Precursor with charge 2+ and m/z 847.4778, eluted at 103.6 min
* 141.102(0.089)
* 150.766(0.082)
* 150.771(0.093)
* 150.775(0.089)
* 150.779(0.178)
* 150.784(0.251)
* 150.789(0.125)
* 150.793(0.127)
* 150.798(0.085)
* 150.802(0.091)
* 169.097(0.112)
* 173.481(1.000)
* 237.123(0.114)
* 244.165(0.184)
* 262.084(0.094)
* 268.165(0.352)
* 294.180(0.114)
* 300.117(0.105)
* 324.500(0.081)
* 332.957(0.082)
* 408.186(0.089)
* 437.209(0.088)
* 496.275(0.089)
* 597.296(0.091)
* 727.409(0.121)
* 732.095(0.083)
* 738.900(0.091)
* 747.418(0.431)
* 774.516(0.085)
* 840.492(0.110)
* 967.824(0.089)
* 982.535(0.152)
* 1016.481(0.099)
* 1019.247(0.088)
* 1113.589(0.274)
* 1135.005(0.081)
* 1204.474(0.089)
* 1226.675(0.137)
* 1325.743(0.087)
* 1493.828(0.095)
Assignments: y2 244.165; internal-VPA 268.165; internal-PAVID 496.275; y7 727.409; y15-NH3++ 738.900; y15++ 747.418; y8 840.492; y11 1113.589; y12 1226.675; y13 1325.743; y15 1493.828
Best candidate: TVPAVIDSALANANLPK - probable, 90%
Modified residues: none | Molecular formula: C75H128N20O24 | Intensity explained: 33% | Backbone bonds with an ion: 7 of 16 | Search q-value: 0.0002 | Protein's organism: Chlamydomonas reinhardtii | Stretches of unproven order: T1-V2, P3-A4, D7-A9, A11-L15, P16-K17

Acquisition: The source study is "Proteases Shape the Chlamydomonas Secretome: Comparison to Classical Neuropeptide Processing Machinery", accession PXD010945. The origin of the sample is Chlamydomonas reinhardtii. Sample details: material: soluble secretome of mating gametes; extract: SDS-PAGE gel slice, tryptic digest. Digestion protease: trypsin. Recorded with HCD fragmentation (instrument: Orbitrap Fusion).